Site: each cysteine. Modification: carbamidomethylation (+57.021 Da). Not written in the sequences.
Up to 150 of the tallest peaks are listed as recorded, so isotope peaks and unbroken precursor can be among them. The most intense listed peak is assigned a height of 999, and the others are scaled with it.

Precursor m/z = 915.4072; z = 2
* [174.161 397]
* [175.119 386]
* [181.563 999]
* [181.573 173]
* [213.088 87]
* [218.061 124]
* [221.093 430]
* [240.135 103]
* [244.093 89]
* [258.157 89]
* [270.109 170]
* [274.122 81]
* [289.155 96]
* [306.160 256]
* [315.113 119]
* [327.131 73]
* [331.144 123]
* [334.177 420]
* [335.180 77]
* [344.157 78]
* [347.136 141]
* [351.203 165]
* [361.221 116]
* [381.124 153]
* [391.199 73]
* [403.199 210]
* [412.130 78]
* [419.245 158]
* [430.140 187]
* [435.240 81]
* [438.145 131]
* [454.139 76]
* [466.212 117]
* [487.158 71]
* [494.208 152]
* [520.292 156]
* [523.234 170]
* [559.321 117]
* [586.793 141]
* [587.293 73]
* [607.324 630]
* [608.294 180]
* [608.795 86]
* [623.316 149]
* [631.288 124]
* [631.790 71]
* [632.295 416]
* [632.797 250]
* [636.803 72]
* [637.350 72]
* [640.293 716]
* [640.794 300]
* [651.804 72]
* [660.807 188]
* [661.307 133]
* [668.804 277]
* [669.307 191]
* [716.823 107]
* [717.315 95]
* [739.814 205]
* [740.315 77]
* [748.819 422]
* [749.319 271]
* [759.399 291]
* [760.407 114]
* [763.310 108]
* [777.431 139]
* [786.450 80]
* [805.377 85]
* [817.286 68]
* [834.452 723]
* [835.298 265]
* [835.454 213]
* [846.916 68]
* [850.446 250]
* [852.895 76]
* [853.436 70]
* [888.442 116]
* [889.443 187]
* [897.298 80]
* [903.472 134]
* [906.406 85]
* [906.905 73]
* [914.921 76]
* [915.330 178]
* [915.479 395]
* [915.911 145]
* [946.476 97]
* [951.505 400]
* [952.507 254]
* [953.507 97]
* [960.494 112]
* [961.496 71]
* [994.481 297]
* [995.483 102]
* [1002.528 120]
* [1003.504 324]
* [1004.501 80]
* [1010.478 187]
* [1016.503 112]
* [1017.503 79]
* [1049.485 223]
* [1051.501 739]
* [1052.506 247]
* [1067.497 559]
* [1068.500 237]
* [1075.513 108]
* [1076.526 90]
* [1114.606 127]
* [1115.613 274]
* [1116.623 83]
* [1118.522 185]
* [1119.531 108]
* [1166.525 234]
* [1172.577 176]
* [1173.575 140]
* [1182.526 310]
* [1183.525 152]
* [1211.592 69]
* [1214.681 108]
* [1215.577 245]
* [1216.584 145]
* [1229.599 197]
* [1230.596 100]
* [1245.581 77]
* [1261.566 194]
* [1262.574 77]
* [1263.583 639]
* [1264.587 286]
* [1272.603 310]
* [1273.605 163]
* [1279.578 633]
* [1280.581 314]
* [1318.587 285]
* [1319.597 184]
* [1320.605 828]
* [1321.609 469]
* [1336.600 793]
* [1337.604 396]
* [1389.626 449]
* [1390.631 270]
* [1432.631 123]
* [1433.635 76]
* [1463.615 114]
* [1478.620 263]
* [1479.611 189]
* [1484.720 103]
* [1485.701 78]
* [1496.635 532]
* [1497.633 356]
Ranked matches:
1. YGICGPNGCGK[Carbamyl]STLM[Oxidation]R, 55%
2. YGICGP[Oxidation]NGCGK[Carbamyl]STLMR, 15%
These differ only in where the modification sits.
Fragment assignments under the best match: 175.119 = y1, 221.093 = b2, 258.157 = y2-CH4SO, 315.113 = internal CGP, 331.144 = internal GIC, 334.177 = b3, 335.180 = b3 iso1, 435.240 = y3, 466.212 = a4, 494.208 = b4, 559.321 = y5-CH4SO, 608.294 = y11-CH4SO²⁺, 608.795 = y11-CH4SO²⁺ iso1, 623.316 = y5, 631.288 = y11-H2O²⁺, 631.790 = y11-H2O²⁺ iso1, 636.803 = y12-CH4SO²⁺, 640.293 = y11²⁺, 640.794 = y11²⁺ iso1, 668.804 = y12²⁺, 669.307 = y12²⁺ iso1, 716.823 = y13-CH4SO²⁺, 739.814 = y13-H2O²⁺, 740.315 = y13-H2O²⁺ iso1, 748.819 = y13²⁺, 749.319 = y13²⁺ iso1, 805.377 = y14²⁺, 906.406 = precursor-H2O²⁺, 906.905 = precursor-H2O²⁺ iso1, 1182.526 = y10, 1183.525 = y10 iso1, 1261.566 = y11-H2O, 1262.574 = y11-H2O iso1, 1272.603 = y12-CH4SO, 1273.605 = y12-CH4SO iso1, 1279.578 = y11, 1280.581 = y11 iso1, 1318.587 = y12-H2O, 1319.597 = y12-H2O iso1, 1336.600 = y12, 1337.604 = y12 iso1, 1432.631 = y13-CH4SO, 1433.635 = y13-CH4SO iso1, 1478.620 = y13-H2O, 1479.611 = y13-H2O iso1, 1496.635 = y13, 1497.633 = y13 iso1

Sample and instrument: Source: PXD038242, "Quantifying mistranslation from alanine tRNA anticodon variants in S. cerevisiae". The sample comes from Saccharomyces cerevisiae. Sample details: material: cells; medium: medium lacking leucine and uracil. Cleaved with trypsin. Acquisition: HCD on Orbitrap Eclipse.